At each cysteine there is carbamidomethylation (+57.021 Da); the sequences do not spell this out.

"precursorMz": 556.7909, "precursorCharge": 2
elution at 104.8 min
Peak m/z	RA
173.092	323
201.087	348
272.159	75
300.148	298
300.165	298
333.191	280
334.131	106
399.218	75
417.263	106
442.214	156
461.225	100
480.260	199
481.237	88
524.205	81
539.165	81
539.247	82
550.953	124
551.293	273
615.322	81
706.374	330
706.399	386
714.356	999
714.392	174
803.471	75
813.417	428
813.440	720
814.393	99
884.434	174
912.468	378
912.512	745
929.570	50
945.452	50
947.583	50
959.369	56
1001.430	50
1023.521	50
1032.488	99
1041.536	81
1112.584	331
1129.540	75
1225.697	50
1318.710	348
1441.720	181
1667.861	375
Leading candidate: AEVVYAFWK [0.99]
PTMs: none
Elemental formula: C56H77N11O13
Mass error: -2.7 ppm
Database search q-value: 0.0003
Protein's organism: Fasciola hepatica
Residues the ladder does not order: W8-K9
Ions assigned: 173.09 [a2] | 201.09 [b2] | 272.16 [a3] | 333.19 [y2] | 399.22 [b4] | 480.26 [y3] | 551.29 [y4] | 615.32 [b6-H2O] | 714.36 [y5] | 813.44 [y6] | 912.51 [y7] | 1023.52 [y8-H2O] | 1041.54 [y8]

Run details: Sample: Fasciola hepatica. Recorded for this sample: material: extracellular vesicles from excretory-secretory products; time: adult stage, 5 h culture; extract: gravity flow dialysis isolation. The peptides come from proteins digested with trypsin.